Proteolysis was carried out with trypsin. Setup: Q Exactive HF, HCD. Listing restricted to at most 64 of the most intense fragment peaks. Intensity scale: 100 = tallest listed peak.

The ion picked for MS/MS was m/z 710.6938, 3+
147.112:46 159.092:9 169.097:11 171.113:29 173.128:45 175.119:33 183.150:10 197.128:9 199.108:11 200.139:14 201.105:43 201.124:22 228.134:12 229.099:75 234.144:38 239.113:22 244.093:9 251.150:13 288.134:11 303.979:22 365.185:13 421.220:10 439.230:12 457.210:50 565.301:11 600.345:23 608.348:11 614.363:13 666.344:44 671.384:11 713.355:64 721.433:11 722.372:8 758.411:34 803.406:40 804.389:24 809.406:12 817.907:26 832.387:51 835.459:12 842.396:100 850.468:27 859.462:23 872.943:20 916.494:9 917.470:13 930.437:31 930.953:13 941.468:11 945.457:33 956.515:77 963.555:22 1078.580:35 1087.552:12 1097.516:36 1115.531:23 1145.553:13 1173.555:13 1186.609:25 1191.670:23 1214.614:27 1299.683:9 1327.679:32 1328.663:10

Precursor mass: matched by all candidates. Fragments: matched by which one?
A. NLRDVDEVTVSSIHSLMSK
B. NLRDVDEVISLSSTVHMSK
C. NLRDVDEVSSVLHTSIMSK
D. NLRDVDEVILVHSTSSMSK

The answer is C, NLRDVDEVSSVLHTSIMSK.

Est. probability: 99%
Annotated peaks: y1 = 147.112, a2 = 200.139, b2 = 228.134, y2 = 234.144, y3 = 365.185, internal LHTS = 439.230, y5 = 565.301, y6 = 666.344, b6 = 713.355, y7 = 803.406, b15-H2O++ = 817.907, b7 = 842.396, y8 = 916.494, b8 = 941.468, b10-H2O = 1097.516, b10 = 1115.531, a12 = 1299.683, b12 = 1327.679